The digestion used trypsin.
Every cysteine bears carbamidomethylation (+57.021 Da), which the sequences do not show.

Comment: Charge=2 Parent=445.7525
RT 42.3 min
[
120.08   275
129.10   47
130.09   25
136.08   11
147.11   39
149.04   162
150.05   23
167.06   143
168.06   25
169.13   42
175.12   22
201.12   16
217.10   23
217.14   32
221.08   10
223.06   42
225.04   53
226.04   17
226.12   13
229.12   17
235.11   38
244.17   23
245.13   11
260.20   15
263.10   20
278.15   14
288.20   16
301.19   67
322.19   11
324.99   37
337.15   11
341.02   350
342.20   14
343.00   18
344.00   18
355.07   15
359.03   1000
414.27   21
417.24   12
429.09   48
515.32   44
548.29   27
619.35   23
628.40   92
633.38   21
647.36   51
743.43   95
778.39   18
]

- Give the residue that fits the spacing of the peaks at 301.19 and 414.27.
  Peak-to-peak difference 113.08; matches leucine or isoleucine (L/I), residue mass 113.08.

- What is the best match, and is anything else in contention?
  FDITIGPK (very strong)

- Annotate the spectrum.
  120.08 Imm-F
743.43 y7
628.40 y6
301.19 y3
129.10 y1-H2O
515.32 y5
147.11 y1
235.11 a2
130.09 y1-NH3
244.17 y2
414.27 y4
263.10 b2
Probably co-isolated: LMVMEIR/2 at m/z 446.24, with y1 175.12, b2 245.13, y2 288.20, y3 417.24, y4 548.29, y5 647.36, y6 778.39